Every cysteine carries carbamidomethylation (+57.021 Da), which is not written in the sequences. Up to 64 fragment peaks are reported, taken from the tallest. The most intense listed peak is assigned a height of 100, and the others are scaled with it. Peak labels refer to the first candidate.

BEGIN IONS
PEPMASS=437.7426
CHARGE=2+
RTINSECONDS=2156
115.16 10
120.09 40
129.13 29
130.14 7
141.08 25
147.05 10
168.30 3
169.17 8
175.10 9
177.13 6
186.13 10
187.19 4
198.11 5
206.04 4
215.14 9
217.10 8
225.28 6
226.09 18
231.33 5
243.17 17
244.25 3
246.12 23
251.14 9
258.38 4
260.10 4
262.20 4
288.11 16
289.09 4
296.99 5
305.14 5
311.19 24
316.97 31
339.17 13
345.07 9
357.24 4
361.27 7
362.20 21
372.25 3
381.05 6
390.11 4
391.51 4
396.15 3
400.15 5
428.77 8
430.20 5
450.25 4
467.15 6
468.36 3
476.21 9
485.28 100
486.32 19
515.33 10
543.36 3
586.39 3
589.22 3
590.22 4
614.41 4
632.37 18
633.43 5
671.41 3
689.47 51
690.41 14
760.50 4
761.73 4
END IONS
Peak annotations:
147.05,y1
485.28,y5
632.37,y6
316.97,y6++
689.47,y7
760.50,y8
115.16,b2
186.13,b3
243.17,b4
390.11,b5
129.13,y1-H2O
614.41,y6-H2O
671.41,y7-H2O
226.09,b4-NH3
215.14,a4
362.20,a5
428.77,precursor-H2O++
120.09,imm. F
486.32,y5 isotope
633.43,y6 isotope
690.41,y7 isotope
Suggested sequence: GGAGFPAGIK - 0.99
Molecular formula: C40H63N11O11
Precursor error: -0.2 ppm
Backbone bonds with an ion: 5 of 9
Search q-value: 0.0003
Measured neutral mass: 873.471 Da

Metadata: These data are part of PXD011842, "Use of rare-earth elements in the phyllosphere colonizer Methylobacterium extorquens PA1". Taxon: Methylorubrum extorquens PA1. Cleavage enzyme: trypsin. Run on Orbitrap Fusion, fragmented with HCD. Fragment masses are of low resolution, good to about 0.5 m/z.